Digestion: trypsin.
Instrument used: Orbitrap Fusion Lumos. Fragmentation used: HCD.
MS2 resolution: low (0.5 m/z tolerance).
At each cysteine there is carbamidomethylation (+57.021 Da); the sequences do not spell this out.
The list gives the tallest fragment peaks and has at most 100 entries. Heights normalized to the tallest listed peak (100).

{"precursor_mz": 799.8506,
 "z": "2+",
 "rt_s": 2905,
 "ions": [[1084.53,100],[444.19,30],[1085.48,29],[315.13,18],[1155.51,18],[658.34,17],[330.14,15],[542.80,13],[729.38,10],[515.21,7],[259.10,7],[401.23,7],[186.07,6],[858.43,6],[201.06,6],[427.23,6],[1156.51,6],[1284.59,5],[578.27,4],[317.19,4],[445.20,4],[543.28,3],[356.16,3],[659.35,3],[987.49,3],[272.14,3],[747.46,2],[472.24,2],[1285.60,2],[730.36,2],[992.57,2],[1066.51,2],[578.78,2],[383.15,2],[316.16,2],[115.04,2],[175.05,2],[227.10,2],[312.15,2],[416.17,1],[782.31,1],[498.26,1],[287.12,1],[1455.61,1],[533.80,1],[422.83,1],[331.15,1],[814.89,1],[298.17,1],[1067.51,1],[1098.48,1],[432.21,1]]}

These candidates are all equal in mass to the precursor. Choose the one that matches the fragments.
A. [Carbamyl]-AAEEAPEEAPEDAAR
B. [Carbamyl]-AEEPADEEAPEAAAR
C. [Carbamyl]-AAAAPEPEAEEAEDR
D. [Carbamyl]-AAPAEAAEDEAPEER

A: [Carbamyl]-AAEEAPEEAPEDAAR. For the b and y ions, the match counts are 17 for A, 5 for B, 3 for C and 6 for D.

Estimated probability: 0.85
Peaks accounted for:
mz,ion
317.19,y3
432.21,y4
658.34,y6
729.38,y7
858.43,y8
987.49,y9
1084.53,y10
542.80,y10^2
1155.51,y11
578.27,y11^2
1284.59,y12
115.04,b1
186.07,b2
315.13,b3
444.19,b4
515.21,b5
543.28,y5-H2O
356.16,y7-H2O^2
1066.51,y10-H2O
427.23,b4-NH3
287.12,a3
445.20,b4+i
659.35,y6+i
730.36,y7+i
1085.48,y10+i
1156.51,y11+i
1285.60,y12+i